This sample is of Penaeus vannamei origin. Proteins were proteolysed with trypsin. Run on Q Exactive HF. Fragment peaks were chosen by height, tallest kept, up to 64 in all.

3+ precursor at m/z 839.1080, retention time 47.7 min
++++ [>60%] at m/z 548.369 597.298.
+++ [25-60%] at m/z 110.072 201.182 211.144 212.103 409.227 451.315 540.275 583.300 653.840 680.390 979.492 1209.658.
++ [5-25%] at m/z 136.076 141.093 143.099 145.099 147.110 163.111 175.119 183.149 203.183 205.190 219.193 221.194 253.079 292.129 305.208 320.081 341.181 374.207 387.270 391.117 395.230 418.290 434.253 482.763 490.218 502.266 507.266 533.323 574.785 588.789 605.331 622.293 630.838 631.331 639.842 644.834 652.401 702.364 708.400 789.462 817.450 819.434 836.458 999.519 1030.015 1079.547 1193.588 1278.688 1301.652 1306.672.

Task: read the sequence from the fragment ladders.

The precursor has m/z 839.1080 and charge 3+, which gives a neutral mass of 2514.302 Da.

y series (read from the C-terminus; start 19.018, water plus a proton):
y1 451.315: +432.297 = K(+304.21)
y2 548.369: +97.054 = P
y3 708.400: +160.031 = C(+57.02)
y4 836.458: +128.058 = Q
y5 999.519: +163.061 = Y
y7 1209.658: +210.139 = a mass that would fit L/I + P
From the last y ion to the intact peptide (MH+): 1305.65 = a gap of unknown composition

The b series is read from the N-terminus and starts from a proton (1.007):
b1 434.253: +433.246 = E with the terminal +304.21
b2 533.323: +99.070 = V
b3 680.390: +147.067 = F
b4 817.450: +137.060 = H
b6 1079.547: +262.097 = a mass that would fit D + F, or M + M
b7 1193.588: +114.041 = N
b8 1306.672: +113.084 = L/I

These steps get as far as [iTRAQ8plex]-EVFH[262.097 Da]NL[210.139 Da]YQC[Carbamidomethyl]PK[iTRAQ8plex], leaving the gaps open. Mass does not tell L from I, so L stands for either.

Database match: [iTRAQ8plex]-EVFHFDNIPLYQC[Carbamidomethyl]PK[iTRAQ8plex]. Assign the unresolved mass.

Gap 262.097 -> FD (262.095)
Gap 210.139 -> PL (210.137)
Calculated mass 2514.319 Da; observed 2514.302 Da.

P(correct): 99%
Interpreted peaks:
451.315: y1
548.369: y2
708.400: y3
836.458: y4
999.519: y5
1209.658: y7
605.331: y7++
434.253: b1
533.323: b2
680.390: b3
817.450: b4
409.227: b4++
482.763: b5++
1079.547: b6
540.275: b6++
1193.588: b7
597.298: b7++
1306.672: b8
653.840: b8++
702.364: b9++
819.434: y4-NH3
588.789: b7-NH3++
644.834: b8-H2O++
652.401: a3
183.149: internal IP-CO
211.144: internal IP
292.129: internal YQ
374.207: internal PLY
502.266: internal PLYQ
110.072: imm. H
136.076: imm. Y